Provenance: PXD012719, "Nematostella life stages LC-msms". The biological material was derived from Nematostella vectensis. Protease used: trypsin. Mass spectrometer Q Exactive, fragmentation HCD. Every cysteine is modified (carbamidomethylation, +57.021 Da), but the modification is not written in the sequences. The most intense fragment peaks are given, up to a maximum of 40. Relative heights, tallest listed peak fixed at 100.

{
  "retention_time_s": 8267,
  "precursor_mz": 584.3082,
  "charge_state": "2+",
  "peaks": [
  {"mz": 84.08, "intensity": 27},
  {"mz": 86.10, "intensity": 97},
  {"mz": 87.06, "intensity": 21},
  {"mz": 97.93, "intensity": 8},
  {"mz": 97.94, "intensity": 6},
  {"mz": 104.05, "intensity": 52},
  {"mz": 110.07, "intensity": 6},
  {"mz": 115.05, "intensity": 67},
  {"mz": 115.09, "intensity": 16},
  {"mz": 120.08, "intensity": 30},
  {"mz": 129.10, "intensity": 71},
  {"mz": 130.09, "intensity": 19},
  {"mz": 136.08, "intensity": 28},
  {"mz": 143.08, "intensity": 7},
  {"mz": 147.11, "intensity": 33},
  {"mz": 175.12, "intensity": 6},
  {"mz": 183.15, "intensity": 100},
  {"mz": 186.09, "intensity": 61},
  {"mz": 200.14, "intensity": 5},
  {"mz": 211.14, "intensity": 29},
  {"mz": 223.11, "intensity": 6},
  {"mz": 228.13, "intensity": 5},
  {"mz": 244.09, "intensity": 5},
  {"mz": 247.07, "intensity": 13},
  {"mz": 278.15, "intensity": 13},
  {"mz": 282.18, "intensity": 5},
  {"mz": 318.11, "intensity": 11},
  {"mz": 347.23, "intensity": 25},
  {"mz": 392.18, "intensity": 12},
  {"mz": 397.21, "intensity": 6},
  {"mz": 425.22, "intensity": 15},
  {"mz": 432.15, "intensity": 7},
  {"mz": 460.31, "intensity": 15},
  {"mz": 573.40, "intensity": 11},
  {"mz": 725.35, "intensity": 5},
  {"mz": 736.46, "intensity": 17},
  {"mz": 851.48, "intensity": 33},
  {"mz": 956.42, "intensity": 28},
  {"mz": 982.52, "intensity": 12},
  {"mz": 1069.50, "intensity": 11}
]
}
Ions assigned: 147.11: y1, 347.23: y3, 460.31: y4, 573.40: y5, 736.46: y6, 851.48: y7, 982.52: y8, 115.05: b1, 186.09: b2, 432.15: b4, 129.10: y1-H2O, 130.09: y1-NH3, 87.06: a1, 247.07: int(MD), 318.11: int(AMD), 392.18: int(DYI), 84.08: Imm-K-NH3, 86.10: Imm-L/I, 104.05: Imm-M, 136.08: Imm-Y
Sequences that fit:
1) [Carbamyl]-AAMDYILSIK: high
Elemental formula: C52H86N12O16S | Theoretical neutral mass: 1166.6005 Da | Share of listed intensity explained: 67% | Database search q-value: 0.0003 | Source protein: TCTP domain-containing protein (NEMVEDRAFT_v1g132059, A7SUA9) | Position in protein: 80-89 | Precursor neutral mass: 1166.602 Da | Stretches of unproven order: S8-I9